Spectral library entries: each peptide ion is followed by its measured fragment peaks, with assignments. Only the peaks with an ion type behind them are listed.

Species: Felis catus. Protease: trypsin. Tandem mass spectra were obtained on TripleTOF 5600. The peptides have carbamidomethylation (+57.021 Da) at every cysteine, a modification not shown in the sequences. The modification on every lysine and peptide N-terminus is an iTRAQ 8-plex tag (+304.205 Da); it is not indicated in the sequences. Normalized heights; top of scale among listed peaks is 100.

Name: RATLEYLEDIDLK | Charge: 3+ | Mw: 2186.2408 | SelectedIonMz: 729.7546
[136.078 62] Y immonium
[305.210 28] whole tag
[438.264 24] b5++
[451.320 100] y1
[564.404 38] y2
[679.436 32] y3
[746.480 19] b4
[792.499 18] y4
[875.518 20] b5
[907.536 15] y5
[1038.573 22] b6
[1151.678 19] b7
[1395.741 47] b9
END
Reliability: confident

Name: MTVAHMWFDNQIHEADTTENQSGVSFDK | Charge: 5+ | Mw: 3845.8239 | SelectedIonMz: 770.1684
[110.074 100] H immonium
[159.094 11] W immonium
[235.107 9] int(SF)
[305.212 25] whole tag
[436.250 28] b1
[451.319 66] y1
[453.170 9] int(HEAD)
[519.291 13] b2-H2O
[537.296 15] b2
[566.344 61] y2
[636.364 29] b3
[707.413 89] b4
[713.413 16] y3
[800.433 36] y4
[844.472 41] b5
[899.506 9] y5
[975.506 19] b6
[1161.583 10] b7
[1423.699 13] b9
[1537.739 9] b10
[1665.769 18] b11
END
Reliability: confident

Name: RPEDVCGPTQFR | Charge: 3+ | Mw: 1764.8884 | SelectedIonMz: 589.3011
[175.120 57] y1
[305.160 20] y2-NH3
[342.131 47] int(PED)
[461.307 34] b1
[648.350 57] y5
[659.419 18] a3
[687.405 26] b3
[705.375 72] y6
[785.423 28] b4-NH3
[802.443 100] b4
[865.384 16] y7
[884.469 22] b5-NH3
[901.518 26] b5
[964.461 22] y8
[1033.544 34] a6
[1061.540 35] b6
[1298.655 18] b9-H2O
[1305.572 31] y11
END
Reliability: confident